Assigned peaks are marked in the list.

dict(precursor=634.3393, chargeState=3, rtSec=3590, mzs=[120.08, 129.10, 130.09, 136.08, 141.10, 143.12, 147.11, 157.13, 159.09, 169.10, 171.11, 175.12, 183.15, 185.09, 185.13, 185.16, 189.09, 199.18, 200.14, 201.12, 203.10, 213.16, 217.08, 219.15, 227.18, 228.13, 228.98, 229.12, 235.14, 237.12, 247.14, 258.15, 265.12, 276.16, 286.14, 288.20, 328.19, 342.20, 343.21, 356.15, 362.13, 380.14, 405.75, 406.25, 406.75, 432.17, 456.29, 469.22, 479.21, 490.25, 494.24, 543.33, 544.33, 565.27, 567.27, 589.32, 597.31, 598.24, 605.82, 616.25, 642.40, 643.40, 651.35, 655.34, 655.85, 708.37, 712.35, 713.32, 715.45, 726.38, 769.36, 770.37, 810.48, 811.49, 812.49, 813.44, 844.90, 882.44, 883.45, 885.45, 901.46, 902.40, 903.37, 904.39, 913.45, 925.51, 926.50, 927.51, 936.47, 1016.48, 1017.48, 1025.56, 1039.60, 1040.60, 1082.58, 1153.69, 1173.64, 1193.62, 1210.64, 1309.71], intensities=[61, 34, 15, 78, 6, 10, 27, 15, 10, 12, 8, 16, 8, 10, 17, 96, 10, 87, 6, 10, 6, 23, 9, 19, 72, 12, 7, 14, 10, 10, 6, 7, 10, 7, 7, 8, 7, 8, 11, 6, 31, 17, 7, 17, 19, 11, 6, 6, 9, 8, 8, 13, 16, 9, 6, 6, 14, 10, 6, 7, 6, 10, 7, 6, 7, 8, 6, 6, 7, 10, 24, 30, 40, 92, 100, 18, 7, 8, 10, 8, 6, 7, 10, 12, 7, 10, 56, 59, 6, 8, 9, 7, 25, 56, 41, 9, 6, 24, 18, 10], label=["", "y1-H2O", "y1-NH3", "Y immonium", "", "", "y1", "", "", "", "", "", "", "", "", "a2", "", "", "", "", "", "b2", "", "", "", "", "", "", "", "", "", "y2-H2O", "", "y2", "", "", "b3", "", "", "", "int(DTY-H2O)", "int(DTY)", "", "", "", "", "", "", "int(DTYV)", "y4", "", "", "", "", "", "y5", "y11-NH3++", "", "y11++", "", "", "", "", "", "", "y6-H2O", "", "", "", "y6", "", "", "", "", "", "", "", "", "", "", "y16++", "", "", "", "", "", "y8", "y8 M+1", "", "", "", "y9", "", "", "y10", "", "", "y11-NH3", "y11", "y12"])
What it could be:
1. VIDTYVQGVLSHVDVEK (confidence 99%)
Molecular formula: C85H137N21O28
Bond coverage: 13 of 16
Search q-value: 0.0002
Neutral mass: 1899.996 Da
Stretches of unproven order: T4-Y5, L10-S11, D14-V15
Probably mixed in: ILIDPAVSLAPR/2 at m/z 632.88, with y1 = 175.12; b2 = 227.18; y3 = 343.21; y4 = 456.29; y5 = 543.33; y6 = 642.40; y8 = 810.48; y9 = 925.51

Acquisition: Experimental condition: organism: Metallosphaera javensis; material: whole cells; treatment: none (host monoculture). Enzyme used for proteolysis: trypsin. Mass spectrometer Orbitrap Exploris 480, fragmentation HCD.